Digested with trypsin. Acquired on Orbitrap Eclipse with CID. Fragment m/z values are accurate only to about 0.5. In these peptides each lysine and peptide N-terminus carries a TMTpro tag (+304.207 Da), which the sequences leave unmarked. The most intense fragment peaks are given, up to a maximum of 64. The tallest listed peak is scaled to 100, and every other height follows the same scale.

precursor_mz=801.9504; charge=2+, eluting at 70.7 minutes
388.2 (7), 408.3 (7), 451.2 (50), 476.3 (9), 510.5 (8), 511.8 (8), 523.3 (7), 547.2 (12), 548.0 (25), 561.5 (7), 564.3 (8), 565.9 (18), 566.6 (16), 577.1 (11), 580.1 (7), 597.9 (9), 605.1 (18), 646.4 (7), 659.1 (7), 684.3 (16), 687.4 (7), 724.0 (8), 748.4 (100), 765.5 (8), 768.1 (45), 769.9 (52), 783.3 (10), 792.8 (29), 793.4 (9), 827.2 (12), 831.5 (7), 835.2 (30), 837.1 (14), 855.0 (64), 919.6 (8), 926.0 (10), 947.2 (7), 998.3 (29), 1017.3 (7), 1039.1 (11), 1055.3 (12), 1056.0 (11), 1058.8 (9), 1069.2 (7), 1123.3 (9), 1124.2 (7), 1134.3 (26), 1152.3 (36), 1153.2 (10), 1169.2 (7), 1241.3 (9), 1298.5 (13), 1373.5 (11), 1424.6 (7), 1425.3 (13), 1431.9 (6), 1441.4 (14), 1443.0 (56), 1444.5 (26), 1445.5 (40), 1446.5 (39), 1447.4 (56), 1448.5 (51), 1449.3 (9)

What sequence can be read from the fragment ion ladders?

The precursor, m/z 801.9504 with charge state 2+, has neutral mass 1601.886 Da.

y ladder as read from the C-terminus, with water plus a proton (19.018) as the base:
y1 451.2: +432.2 = K(+304.21)
y(n) 748.4: +297.2 = a gap (residues unknown)
y(n) 835.2: +86.8 = S
y(n) 998.3: +163.1 = Y
y(n) 1241.3: +243.0 = a gap, perhaps D + Q, or E + N, or G + W, or R + S
End of the y ladder to MH+: 361.6 = G with the terminal +304.21

Beginning at a proton (1.007), read the b ions from the N-terminus:
b2 476.3: +475.3 = a gap, perhaps G + N, after taking off the terminal +304.21
b3 605.1: +128.8 = E
b4 768.1: +163.0 = Y
b5 855.0: +86.9 = S
b7 1039.1: +184.1 = a gap, perhaps A + L/I, or P + S
b8 1152.3: +113.2 = L/I
Mass difference, last b ion to MH+ minus H2O: 432.6 = K(+304.21)

Across the two ladders, b 476.3 to the complement of y 1241.3: 113.7 = N

Together the steps give GNEYS(184.1 Da)LK, with each open stretch written as its mass. Read L as L or I.

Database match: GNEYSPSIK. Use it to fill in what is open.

Gap 184.1 -> PS (184.085)
Total: 1601.891 Da calculated, 1601.886 Da from the precursor.

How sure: 0.99
Fragment matches: 451.2 -> y1; 748.4 -> y4; 835.2 -> y5; 998.3 -> y6; 1241.3 -> y8; 476.3 -> b2; 605.1 -> b3; 768.1 -> b4; 855.0 -> b5; 1039.1 -> b7; 1152.3 -> b8; 547.2 -> y2-NH3; 837.1 -> b5-H2O; 1134.3 -> b8-H2O; 577.1 -> a3; 827.2 -> a5; 564.3 -> y2 or y7 2+; 792.8 -> parent-H2O 2+; 1153.2 -> b8 isotope